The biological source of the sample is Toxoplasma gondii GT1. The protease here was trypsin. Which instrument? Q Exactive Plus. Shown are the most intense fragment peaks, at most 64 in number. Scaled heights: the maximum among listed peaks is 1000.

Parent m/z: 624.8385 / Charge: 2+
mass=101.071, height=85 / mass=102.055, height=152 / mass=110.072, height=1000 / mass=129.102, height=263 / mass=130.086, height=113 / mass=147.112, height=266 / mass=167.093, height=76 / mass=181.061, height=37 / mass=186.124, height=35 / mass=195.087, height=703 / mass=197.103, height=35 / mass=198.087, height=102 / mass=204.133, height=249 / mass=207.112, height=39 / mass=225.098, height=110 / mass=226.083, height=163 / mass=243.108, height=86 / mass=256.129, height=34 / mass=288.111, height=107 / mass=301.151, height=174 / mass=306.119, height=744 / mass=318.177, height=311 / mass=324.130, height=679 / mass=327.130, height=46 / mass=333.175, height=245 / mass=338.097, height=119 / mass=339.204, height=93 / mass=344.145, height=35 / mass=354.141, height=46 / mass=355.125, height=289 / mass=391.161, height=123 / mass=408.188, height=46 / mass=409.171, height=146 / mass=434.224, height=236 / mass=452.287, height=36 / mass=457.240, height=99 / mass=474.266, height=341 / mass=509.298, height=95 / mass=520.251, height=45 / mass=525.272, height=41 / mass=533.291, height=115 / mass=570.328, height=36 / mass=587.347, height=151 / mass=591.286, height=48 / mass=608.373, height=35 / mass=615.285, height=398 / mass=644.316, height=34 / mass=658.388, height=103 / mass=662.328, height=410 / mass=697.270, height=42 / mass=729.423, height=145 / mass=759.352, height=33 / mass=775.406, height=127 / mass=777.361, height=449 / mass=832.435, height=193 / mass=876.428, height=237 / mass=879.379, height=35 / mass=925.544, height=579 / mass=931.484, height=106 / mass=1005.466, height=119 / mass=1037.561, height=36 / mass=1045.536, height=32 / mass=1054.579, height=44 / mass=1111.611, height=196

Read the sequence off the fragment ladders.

Precursor at m/z 624.8385 and 2+, hence neutral mass 1247.662 Da.

y ladder, read from the C-terminal end, beginning with water plus a proton (19.018):
y1 147.112: +128.094 = K
y2 204.133: +57.021 = G
y3 318.177: +114.044 = N
y ion 474.266: +156.089 = a gap (could be R, or G + V, in either order)
y ion 587.347: +113.081 = L/I
y ion 658.388: +71.041 = A
y ion 729.423: +71.035 = A
y ion 925.544: +196.121 = a gap (could be P + V, in either order)
y ion 1054.579: +129.035 = E
y ion 1111.611: +57.032 = G
Intact peptide (MH+) less the final y ion: 137.06 = H

The b-ion series, read from the N-terminus, with a start of 1.007 (one proton):
b2 195.087: +194.080 = a gap (could be G + H, in either order)
b3 324.130: +129.043 = E
b5 520.251: +196.121 = a gap (could be P + V, in either order)
b6 591.286: +71.035 = A
b7 662.328: +71.042 = A
b8 775.406: +113.078 = L/I
b9 832.435: +57.029 = G
b10 931.484: +99.049 = V
b11 1045.536: +114.052 = N
Going from the last b ion to the whole peptide (MH+ minus water): 185.12 = a gap (could be G + K, in either order)

From these steps alone: HGE<196.121>AALGVNGK. Any L could be I.

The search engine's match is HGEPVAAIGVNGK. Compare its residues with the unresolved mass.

196.121: PV, 196.121 by calculation
Peptide mass: 1247.662 Da (calculated).

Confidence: 99%
Ions assigned:
147.112 y1+
204.133 y2+
318.177 y3+
474.266 y5+
587.347 y6+
658.388 y7+
729.423 y8+
925.544 y10+
1054.579 y11+
1111.611 y12+
195.087 b2+
324.130 b3+
520.251 b5+
591.286 b6+
662.328 b7+
775.406 b8+
832.435 b9+
931.484 b10+
1045.536 b11+
129.102 y1-H2O+
130.086 y1-NH3+
186.124 y2-H2O+
301.151 y3-NH3+
457.240 y5-NH3+
570.328 y6-NH3+
1037.561 y11-NH3+
306.119 b3-H2O+
644.316 b7-H2O+
167.093 a2+
339.204 int PVAA
452.287 int PVAAI
102.055 immonium E
110.072 immonium H
Further peaks fit a co-eluting peptide: QNEVDEVTGEK (2+, m/z 624.29): b2+ 243.108, y3+ 333.175, y4+ 434.224, y5+ 533.291, y7+ 777.361, y8+ 876.428, y9+ 1005.466